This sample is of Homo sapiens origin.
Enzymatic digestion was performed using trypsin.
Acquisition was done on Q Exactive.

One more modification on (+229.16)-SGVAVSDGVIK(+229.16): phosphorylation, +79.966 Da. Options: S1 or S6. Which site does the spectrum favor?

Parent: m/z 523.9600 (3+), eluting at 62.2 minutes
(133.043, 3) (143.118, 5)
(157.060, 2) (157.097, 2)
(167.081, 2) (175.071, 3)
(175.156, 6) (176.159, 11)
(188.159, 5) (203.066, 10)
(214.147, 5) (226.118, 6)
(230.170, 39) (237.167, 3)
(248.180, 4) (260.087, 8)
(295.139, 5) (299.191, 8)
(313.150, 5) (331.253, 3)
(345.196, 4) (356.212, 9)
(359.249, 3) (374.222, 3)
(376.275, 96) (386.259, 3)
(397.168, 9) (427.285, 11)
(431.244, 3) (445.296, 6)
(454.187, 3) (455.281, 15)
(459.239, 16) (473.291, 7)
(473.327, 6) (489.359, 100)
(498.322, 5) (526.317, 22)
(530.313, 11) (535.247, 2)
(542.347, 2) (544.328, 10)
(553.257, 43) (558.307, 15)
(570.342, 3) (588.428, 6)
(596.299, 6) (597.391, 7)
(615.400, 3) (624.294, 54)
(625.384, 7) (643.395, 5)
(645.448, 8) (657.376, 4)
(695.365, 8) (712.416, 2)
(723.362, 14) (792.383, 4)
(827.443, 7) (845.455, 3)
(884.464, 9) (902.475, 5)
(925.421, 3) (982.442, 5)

S1 is the modified position, so the peptide reads (+229.16)-S(+79.97)GVAVSDGVIK(+229.16). b3+ at 553.257, b4+ at 624.294 and b5+ at 723.362 can be matched with the modification on S1, but not with it on S6.

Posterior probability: 0.99
Assignments: int(GV) 157.10 | int(SD-CO) 175.07 | int(SD) 203.07 | whole tag 230.17 | int(SDG) 260.09 | b2-H3PO4+ 356.21 | y1-NH3+ 359.25 | y1+ 376.28 | b1+ 397.17 | b2+ 454.19 | b3-H3PO4+ 455.28 | y2+ 489.36 | b4-H3PO4+ 526.32 | b3-H2O+ 535.25 | b3+ 553.26 | y3+ 588.43 | a4+ 596.30 | b4+ 624.29 | b5-H3PO4+ 625.38 | y4+ 645.45 | a5+ 695.37 | b6-H3PO4+ 712.42 | b5+ 723.36 | b6-H2O+ 792.38 | b7-H3PO4+ 827.44 | b8-H3PO4+ 884.46 | b7+ 925.42 | b8+ 982.44